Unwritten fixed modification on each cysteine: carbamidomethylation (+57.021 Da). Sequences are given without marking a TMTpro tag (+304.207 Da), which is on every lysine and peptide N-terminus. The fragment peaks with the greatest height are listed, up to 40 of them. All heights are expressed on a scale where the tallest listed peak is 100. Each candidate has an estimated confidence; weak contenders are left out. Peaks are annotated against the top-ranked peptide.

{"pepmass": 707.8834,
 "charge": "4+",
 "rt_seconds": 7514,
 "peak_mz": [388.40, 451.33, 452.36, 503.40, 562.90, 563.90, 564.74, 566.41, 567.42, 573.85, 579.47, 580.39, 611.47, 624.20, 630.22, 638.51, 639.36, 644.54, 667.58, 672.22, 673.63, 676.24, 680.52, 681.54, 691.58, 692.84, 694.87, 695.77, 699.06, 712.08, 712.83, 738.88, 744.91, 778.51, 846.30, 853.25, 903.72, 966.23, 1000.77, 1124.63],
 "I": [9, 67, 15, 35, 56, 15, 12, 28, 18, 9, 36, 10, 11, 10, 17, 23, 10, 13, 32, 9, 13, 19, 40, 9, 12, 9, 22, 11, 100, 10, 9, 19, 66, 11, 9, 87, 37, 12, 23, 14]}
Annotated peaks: 451.33 y1+ +K, 579.47 y2+ +Q, 680.52 y3+ +T, 853.25 y12++, 903.72 y13++ +T, 691.58 b3+ +WLS, 1124.63 b7+, 562.90 b7++, 966.23 b14-H2O++, 452.36 y1+ 13C, 580.39 y2+ 13C, 681.54 y3+ 13C
Proposed sequence: WLSCTATPQIEEEVSLTQK [highly likely]
PTMs: only the fixed ones | Elemental formula: C112[13C]14H204N26[15N]4O40S | Calculated mass: 2827.4923 Da | Share of listed intensity explained: 41% | Bond coverage: 6 of 18 | Precursor neutral mass: 2827.504 Da

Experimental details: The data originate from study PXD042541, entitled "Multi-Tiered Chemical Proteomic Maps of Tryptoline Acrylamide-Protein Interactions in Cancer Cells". Taxonomy: Homo sapiens. Human cancer cells treated with alkynylated stereoprobes; labelled proteins enriched and analysed by multiplexed chemoproteomic LC-MS/MS on Orbitrap Fusion/Eclipse. Sample conditions: strain: Ramos; material: cells. Digest: trypsin. The spectra were recorded with CID fragmentation. Expect fragment mass errors of up to 0.5 m/z.